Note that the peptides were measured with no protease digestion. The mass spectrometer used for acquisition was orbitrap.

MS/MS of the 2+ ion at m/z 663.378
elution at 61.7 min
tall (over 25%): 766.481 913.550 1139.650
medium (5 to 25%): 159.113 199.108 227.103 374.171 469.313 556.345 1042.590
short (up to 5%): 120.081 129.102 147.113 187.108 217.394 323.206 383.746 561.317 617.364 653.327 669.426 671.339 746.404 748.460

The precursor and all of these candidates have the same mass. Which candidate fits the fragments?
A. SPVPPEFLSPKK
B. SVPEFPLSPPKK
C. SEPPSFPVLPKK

Answer: B (SVPEFPLSPPKK). Count the b and y ions that match: 2 for A, 10 for B and 1 for C.

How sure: firm, 99%
Identified fragments: Imm-F 120.081, y1-H2O 129.102, y1 147.113, a2 159.113, b2 187.108, internal-PE-CO 199.108, internal-PE 227.103, internal-PPK 323.206, internal-PEF 374.171, y7++ 383.746, y4 469.313, y5 556.345, y10-H2O++ 561.317, y6 669.426, internal-PEFPLS 671.339, y7 766.481, y8 913.550, y9 1042.590, y10 1139.650